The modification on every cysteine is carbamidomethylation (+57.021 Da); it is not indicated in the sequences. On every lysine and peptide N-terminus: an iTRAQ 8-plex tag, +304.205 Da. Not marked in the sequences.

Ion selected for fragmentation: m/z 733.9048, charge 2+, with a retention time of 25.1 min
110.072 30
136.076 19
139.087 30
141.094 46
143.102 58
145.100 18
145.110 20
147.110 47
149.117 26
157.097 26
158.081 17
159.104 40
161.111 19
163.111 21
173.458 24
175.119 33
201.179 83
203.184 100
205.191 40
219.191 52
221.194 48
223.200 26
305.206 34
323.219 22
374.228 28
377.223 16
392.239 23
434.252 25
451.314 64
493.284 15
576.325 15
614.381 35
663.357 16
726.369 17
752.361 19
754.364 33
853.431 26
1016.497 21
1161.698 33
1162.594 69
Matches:
1) STTCVYK [confident, 98%]
Precursor error: -7.5 ppm; Intensity explained: 20%; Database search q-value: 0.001; Neutral mass: 1465.795 Da
Labelled peaks:
451.314: y1+ +K
614.381: y2+ +Y
392.239: b1+ +S
493.284: b2+ +T
754.364: b4+ +TC
853.431: b5+ +V
1016.497: b6+ +Y
576.325: b3-H2O+
726.369: a4+
136.076: immonium Y

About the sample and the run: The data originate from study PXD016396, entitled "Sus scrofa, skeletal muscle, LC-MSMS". Taxonomy: Sus scrofa domesticus. Sample conditions: run type: fraction series; strain: Duroc x Landrace x Large White crossbred; material: longissimus dorsi skeletal muscle; multiplexed diets: control (1.31% lysine), lysine deficiency (0.83% lysine), lysine rescue, pooled reference; fraction: 12. Proteolysis was carried out with trypsin. Spectra from Orbitrap Fusion, fragmentation method HCD.